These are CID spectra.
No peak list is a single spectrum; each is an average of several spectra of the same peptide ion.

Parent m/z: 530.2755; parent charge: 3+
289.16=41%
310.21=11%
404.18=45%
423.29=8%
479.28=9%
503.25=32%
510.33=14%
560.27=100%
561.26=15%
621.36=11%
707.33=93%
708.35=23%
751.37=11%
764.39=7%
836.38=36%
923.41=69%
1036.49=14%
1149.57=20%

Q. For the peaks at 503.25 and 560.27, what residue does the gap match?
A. The gap equals 57.02 and corresponds to glycine (G), which has a residue mass of 57.02.

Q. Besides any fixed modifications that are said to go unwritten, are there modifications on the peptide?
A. The answer is no.

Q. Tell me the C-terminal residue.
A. It is arginine (R).

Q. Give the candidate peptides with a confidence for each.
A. GWPVILSEFGVDNR (confidence 0.99)

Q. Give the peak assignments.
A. [(289.16, "y2"), (310.21, "internal-PVI"), (404.18, "y3"), (423.29, "internal-PVIL"), (503.25, "y4"), (510.33, "internal-PVILS"), (560.27, "y5"), (707.33, "y6"), (708.35, "y6 M+1"), (836.38, "y7"), (923.41, "y8"), (1036.49, "y9"), (1149.57, "y10")]

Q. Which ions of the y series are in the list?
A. y2, y3, y4, y5, y6, y7, y8, y9 and y10.

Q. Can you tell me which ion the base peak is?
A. m/z 560.27 is labelled y5, which refers to the last 5 residues (GVDNR), charge 1+.